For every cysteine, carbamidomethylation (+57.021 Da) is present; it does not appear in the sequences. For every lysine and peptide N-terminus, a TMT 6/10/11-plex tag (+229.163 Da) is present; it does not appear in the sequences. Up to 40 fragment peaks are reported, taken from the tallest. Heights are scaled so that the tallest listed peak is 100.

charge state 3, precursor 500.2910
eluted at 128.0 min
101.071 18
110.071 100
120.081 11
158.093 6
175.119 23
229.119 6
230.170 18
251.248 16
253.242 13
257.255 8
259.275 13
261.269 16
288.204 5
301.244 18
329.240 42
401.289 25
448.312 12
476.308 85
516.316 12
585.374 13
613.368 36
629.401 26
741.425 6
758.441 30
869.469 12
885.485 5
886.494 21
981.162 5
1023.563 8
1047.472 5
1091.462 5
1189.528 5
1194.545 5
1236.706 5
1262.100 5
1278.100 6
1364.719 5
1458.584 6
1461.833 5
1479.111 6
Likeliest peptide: VFHQELDLLR (99%)
Modifications: only the fixed ones
Molecular formula: C66[13C]4H112N17[15N]O18
Error: +0.3 ppm
Backbone bonds with an ion: 9 of 9
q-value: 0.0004
Source protein: Calponin-homology (CH) domain-containing protein (MGAL_10B064526, A0A8B6E5J1)
Location: 723-732
Ions assigned:
101.071: Imm-Q
110.071: Imm-H
120.081: Imm-F
158.093: y(1)-NH3
175.119: y(1)
229.119: int LD
230.170: cleaved tag
288.204: y(2)
301.244: a(1)
329.240: b(1)
401.289: y(3)
448.312: a(2)
476.308: b(2)
516.316: y(4)
585.374: a(3)
613.368: b(3)
629.401: y(5)
741.425: b(4)
758.441: y(6)
869.469: y(7)-NH3
886.494: y(7)
1023.563: y(8)

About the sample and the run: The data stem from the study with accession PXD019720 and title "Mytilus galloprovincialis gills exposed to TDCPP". Material from Mytilus galloprovincialis was analysed. Experimental condition: run type: fraction series; material: gills; mixed conditions: control, solvent control (acetone) and TDCPP 10 µg/L at 7 and 28 days; extract: high pH reversed-phase peptide fraction; fraction: fraction 5. The proteins had been digested by trypsin. Note that the instrument was LTQ Orbitrap Elite.